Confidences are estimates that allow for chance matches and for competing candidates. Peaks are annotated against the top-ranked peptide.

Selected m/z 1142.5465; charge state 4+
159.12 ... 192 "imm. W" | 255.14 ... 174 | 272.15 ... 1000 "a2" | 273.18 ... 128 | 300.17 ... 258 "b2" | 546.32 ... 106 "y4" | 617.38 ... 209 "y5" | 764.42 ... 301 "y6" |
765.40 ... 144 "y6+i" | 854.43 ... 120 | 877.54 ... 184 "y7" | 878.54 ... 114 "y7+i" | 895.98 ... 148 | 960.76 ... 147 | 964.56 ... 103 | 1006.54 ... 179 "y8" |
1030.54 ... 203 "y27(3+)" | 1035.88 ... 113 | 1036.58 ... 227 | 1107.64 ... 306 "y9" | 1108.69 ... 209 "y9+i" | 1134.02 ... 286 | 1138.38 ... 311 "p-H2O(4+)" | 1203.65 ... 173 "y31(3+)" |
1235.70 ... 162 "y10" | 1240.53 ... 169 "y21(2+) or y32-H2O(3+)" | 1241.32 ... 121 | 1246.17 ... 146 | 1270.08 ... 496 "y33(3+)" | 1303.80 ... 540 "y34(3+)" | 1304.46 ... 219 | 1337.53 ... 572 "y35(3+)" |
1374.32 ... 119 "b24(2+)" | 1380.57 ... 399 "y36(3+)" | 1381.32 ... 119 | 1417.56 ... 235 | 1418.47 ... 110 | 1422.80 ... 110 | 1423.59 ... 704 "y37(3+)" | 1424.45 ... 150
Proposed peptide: WIEETTAQQEMMKPGQAEDSR[Deamidated]VLSEQLSQQTELFAEIER (speculative) / WIEETTAQQEMMKPGQAEDSRVLSEQ[Deamidated]LSQQTELFAEIER (speculative) / WIEETTAQQEMMKPGQAEDSRVLSEQLSQ[Deamidated]QTELFAEIER (speculative) / WIEETTAQ[Deamidated]QEMMKPGQAEDSRVLSEQLSQQTELFAEIER (speculative)
Localization is not certain.
Measured neutral mass: 4566.157 Da

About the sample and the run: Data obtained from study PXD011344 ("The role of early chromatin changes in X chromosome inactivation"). Sample source (organism): Mus musculus. Sample conditions: strain: TX1072 female embryonic stem cell line or derived clone; material: embryonic stem cell nuclear extract; extract: anti-FLAG immunoprecipitation, on-bead digest. enzyme=trypsin. Mass spectrometer: Orbitrap Fusion. Fragmentation method: HCD. Fragment masses are of low resolution, good to about 0.5 m/z.